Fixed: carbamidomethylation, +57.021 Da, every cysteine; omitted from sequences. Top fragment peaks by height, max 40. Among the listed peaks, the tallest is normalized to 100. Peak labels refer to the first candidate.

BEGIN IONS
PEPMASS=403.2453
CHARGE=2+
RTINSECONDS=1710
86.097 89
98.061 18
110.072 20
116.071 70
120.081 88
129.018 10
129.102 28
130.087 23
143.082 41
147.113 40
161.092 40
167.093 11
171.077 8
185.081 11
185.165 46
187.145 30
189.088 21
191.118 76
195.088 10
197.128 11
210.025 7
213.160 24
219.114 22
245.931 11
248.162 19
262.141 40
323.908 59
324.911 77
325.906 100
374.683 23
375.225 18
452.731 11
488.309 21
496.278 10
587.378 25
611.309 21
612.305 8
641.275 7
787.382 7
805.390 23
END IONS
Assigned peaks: 147.113 = y1 | 262.141 = y2 | 375.225 = y3 | 488.309 = y4 | 587.378 = y5 | 219.114 = b2 | 129.102 = y1-H2O | 130.087 = y1-NH3 | 191.118 = a2 | 86.097 = Imm-L/I | 120.081 = Imm-F
Top candidate: AFVLIDK
P(correct): 0.99
Lower-ranked matches: none in contention
PTMs: none | Monoisotopic mass: 804.4745 Da | Matched intensity: 38% | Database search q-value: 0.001 | Precursor neutral mass: 804.476 Da | Order not fixed by the main ion series: A1-F2

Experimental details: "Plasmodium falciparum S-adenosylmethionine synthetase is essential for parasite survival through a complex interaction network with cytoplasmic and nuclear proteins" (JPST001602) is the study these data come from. Recorded for this sample: organism: Plasmodium falciparum; strain: NF54; extract: streptavidin pull-down of biotinylated proteins; method: nanoLC-MS/MS Orbitrap Exploris 480 DDA positive mode. Proteins were proteolysed with trypsin. Fragmented using HCD.